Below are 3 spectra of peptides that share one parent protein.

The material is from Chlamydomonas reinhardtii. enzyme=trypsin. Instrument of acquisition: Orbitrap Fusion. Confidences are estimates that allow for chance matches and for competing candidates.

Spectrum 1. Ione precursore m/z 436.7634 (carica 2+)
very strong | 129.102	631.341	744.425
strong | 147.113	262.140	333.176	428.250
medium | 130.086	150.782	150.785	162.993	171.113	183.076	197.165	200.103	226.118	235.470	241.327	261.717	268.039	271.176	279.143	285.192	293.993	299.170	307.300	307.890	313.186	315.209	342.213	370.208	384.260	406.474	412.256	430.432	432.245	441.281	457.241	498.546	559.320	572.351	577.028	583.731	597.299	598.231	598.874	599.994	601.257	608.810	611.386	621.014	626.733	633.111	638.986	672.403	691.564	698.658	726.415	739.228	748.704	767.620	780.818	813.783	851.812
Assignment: KLGAAVADK
Reliability: almost certain
Lower-ranked matches: none
Identified fragments: {"y1 +K": 147.113, "y2 +D": 262.140, "y3 +A": 333.176, "y4 +V": 432.245, "y7 +GAA": 631.341, "y8 +L": 744.425, "b5": 441.281, "b7 +VA": 611.386, "b8 +D": 726.415, "y1-H2O": 129.102, "y1-NH3": 130.086, "precursor-NH3++": 428.250, "internal-GAA": 200.103, "internal-GAAV": 299.170, "internal-LGAA": 313.186}

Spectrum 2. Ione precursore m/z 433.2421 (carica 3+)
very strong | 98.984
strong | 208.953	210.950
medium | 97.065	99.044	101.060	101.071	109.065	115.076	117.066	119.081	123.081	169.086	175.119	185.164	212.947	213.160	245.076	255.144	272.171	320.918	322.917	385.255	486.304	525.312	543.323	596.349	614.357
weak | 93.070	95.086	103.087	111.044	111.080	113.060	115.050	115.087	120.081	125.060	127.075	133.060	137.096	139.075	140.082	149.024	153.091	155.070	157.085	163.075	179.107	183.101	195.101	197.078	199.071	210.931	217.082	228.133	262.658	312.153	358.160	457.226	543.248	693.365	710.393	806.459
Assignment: LVDELNAGTIPR
Reliability: almost certain
Lower-ranked matches: none
Identified fragments: {"y1 +R": 175.119, "y2 +P": 272.171, "y3 +I": 385.255, "y4 +T": 486.304, "y5 +G": 543.323, "y6 +A": 614.357, "b2 +LV": 213.160, "b4 +DE": 457.226, "y2-NH3": 255.144, "y5-H2O": 525.312, "y6-H2O": 596.349, "y7-H2O": 710.393, "a2": 185.164, "internal-DEL": 358.160}

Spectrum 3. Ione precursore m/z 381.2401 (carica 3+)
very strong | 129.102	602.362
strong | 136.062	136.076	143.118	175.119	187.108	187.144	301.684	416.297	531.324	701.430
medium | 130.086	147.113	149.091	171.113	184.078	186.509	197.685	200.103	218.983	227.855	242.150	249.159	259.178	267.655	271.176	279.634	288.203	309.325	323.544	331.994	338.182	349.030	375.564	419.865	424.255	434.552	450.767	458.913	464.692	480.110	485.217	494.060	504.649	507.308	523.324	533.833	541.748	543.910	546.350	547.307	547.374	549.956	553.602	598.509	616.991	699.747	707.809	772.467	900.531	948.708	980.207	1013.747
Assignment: KLGAAVADKLR
Reliability: almost certain
Lower-ranked matches: none
Identified fragments: {"y1 +R": 175.119, "y2 +L": 288.203, "y3 +K": 416.297, "y4 +D": 531.324, "y5 +A": 602.362, "y5++": 301.684, "y6 +V": 701.430, "y7 +A": 772.467, "y9 +GA": 900.531, "y9++": 450.767, "y10++ +L": 507.308, "y2-NH3": 271.176, "b5-NH3": 424.255, "b6-NH3": 523.324, "precursor-NH3+++": 375.564, "internal-GAA": 200.103, "internal-LGA": 242.150}

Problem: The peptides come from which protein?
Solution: Chloroplast triosephosphate isomerase (TIM, Q5S7Y5).

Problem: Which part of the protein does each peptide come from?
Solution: LVDELNAGTIPR (51-62), KLGAAVADK (223-231), KLGAAVADKLR (223-233).

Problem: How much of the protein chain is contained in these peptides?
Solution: A total of 23 of 282 residues (8%).